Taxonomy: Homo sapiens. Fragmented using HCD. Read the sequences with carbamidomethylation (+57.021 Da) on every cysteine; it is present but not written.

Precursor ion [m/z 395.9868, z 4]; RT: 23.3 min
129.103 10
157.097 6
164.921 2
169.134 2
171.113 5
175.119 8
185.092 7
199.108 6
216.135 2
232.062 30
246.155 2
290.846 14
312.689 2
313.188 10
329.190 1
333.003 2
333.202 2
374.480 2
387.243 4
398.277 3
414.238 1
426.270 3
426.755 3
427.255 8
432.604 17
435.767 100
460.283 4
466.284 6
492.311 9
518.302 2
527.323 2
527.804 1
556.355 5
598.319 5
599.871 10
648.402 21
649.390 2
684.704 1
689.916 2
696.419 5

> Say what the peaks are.
y1 at 175.119, y4 at 518.302, y6(2+) at 387.243, y7(2+) at 435.767, y7(3+) at 290.846, y8(2+) at 492.311, y9(2+) at 556.355, y10(2+) at 599.871, y11(2+) at 648.402, y11(3+) at 432.604, y12(3+) at 466.284, b2 at 185.092, b6 at 598.319, y3-NH3 at 414.238, y5-NH3(2+) at 329.190, y7-H2O(2+) at 426.755, y7-NH3(2+) at 427.255, y12-H2O(2+) at 689.916, a2 at 157.097, int PT-CO at 171.113, int PT at 199.108, int SK at 216.135, int PSK at 313.188, int PSKI at 426.270, int PVRSQK at 696.419

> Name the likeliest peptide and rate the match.
1) SPTPSKIPVRSQKR (prob. 0.99)

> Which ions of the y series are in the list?
y1, y4, y6, y7, y8, y9, y10, y11 and y12.

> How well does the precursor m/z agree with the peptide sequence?
The calculated m/z equals 395.9862; accordingly, the error equals +1.4 ppm.

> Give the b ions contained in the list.
b2 and b6.